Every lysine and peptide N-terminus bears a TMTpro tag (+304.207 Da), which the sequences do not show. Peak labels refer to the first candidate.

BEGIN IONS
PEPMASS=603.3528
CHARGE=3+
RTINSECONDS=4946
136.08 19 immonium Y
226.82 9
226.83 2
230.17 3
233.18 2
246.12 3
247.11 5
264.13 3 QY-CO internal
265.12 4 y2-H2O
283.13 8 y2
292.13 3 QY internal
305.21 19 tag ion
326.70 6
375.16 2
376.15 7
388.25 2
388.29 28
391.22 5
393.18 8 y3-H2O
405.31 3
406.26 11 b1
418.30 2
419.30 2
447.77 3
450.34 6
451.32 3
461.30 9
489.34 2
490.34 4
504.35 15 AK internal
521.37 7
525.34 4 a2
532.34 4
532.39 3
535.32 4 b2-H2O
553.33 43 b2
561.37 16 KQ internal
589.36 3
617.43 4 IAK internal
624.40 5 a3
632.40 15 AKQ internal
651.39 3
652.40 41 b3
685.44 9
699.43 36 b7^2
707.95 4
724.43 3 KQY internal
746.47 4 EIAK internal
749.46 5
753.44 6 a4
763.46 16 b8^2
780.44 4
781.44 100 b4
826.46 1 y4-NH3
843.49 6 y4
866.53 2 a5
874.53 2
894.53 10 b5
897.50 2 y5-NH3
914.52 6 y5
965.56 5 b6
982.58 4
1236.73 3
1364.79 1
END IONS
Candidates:
1) TFVEIAKQYT [0.99]
Bonds covered: 8 of 9
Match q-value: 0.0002
Neutral mass: 1807.037 Da
Order not shown by the fragments: Y9-T10

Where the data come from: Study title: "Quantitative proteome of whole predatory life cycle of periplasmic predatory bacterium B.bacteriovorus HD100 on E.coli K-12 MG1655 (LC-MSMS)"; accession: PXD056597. The sample under study is from Bdellovibrio bacteriovorus HD100. Sample conditions: strain: HD100 and K-12 MG1655; material: cell pellet; genotype: wild type; medium: Ca/HEPES buffer. The digestion used trypsin. The instrument was Orbitrap Fusion Lumos.